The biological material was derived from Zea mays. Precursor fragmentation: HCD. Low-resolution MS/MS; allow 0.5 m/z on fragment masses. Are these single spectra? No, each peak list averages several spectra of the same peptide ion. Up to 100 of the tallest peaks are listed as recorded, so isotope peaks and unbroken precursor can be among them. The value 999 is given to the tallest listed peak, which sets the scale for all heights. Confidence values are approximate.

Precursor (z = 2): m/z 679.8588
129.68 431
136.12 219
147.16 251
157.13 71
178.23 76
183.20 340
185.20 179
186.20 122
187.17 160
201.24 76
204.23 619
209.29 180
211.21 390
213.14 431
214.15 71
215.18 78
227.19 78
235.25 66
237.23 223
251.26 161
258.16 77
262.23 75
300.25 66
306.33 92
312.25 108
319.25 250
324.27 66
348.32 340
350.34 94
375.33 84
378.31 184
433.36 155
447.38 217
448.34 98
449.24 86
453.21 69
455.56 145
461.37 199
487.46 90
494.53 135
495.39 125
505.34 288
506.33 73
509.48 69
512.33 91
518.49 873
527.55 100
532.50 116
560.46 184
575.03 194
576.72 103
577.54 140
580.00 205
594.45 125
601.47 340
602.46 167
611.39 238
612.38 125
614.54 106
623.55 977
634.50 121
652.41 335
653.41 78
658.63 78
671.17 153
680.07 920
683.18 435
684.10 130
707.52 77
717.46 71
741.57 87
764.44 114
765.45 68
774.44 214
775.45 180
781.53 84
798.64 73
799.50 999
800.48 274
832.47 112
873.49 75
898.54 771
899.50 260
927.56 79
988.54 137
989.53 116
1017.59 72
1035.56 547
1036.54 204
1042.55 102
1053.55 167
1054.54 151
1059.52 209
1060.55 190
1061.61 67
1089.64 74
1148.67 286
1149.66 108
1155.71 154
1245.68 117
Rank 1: IPLHVFFGEDGK
Confidence: firm
Molecular formula: C65H95N15O17
Calculated mass: 1357.7030 Da
Explained intensity: 49%
Order taken from the database: G8-E9
Peak annotations: 147.16: y1, 183.20: a2, 187.17: y2-NH3, 204.23: y2, 211.21: b2, 306.33: b3-H2O, 319.25: y3, 324.27: b3, 433.36: a4, 461.37: b4, 505.34: y5, 506.33: y5 isotope, 509.48: y9-H2O 2+, 518.49: y9 2+, 532.50: a5, 560.46: b5, 575.03: y10 2+, 623.55: y11 2+, 652.41: y6, 653.41: y6 isotope, 671.17: parent-H2O 2+, 707.52: b6, 799.50: y7, 800.48: y7 isotope, 898.54: y8, 899.50: y8 isotope, 1017.59: y9-H2O, 1035.56: y9, 1036.54: y9 isotope, 1148.67: y10, 1149.66: y10 isotope, 1155.71: b10, 1245.68: y11